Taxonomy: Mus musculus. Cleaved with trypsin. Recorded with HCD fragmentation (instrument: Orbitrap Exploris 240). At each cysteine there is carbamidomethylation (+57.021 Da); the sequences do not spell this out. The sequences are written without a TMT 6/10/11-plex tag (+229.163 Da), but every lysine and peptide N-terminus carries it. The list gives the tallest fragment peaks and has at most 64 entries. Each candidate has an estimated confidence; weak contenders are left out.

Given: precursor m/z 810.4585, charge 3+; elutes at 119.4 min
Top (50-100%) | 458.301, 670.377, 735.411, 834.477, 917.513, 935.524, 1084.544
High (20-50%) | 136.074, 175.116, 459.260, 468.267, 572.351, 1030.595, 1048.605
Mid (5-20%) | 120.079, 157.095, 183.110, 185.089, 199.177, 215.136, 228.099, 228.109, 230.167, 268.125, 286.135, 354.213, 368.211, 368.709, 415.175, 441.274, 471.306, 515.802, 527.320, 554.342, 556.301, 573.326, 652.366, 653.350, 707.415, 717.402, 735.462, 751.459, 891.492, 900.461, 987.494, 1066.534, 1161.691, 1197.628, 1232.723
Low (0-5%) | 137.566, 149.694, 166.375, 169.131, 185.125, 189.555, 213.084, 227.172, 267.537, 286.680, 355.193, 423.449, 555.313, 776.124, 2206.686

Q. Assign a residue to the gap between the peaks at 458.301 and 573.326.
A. Gap: 115.025 | Match: aspartate (D) | Residue mass: 115.027

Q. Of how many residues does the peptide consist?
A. Peptide length = 20 residues.

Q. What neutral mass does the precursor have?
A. 2428.354 Da. Working: subtract the proton mass 1.00728 from the m/z, then multiply by 3.

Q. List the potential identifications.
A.
- LQTYVTLLALPSTEPDGLLR, 0.99

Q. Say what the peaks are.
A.
- Y immonium, 136.074
- int(PS-28), 157.095
- y1, 175.116
- int(PS), 185.089
- int(LA), 185.125
- int(LL-28), 199.177
- int(PD), 213.084
- int(TL), 215.136
- int(LL), 227.172
- tag ion, 230.167
- int(PST-18), 268.125
- int(PST), 286.135
- int(PSTE), 415.175
- y4-17, 441.274
- y4, 458.301
- b2, 471.306
- b3-18, 554.342
- y5-18, 555.313
- y5-17, 556.301
- b3, 572.351
- y5, 573.326
- y6-18, 652.366
- y6-17, 653.350
- y6, 670.377
- a4, 707.415
- b4-18, 717.402
- b4, 735.411
- b5, 834.477
- y8, 900.461
- b6-18, 917.513
- b6, 935.524
- y9, 987.494
- b7-18, 1030.595
- b7, 1048.605
- y10-18, 1066.534
- y10, 1084.544
- b8, 1161.691
- y11, 1197.628
- b9, 1232.723

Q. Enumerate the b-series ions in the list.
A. b2, b3, b4, b5, b6, b7, b8 and b9.

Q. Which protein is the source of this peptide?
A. Protein phosphatase 1 regulatory subunit 21 (Ppp1r21, Q3TDD9), residues 398 to 417.

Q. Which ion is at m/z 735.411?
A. At m/z 735.411: b4, corresponding to the first 4 residues (LQTY), charge 1+.

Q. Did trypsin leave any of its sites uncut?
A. Zero missed sites.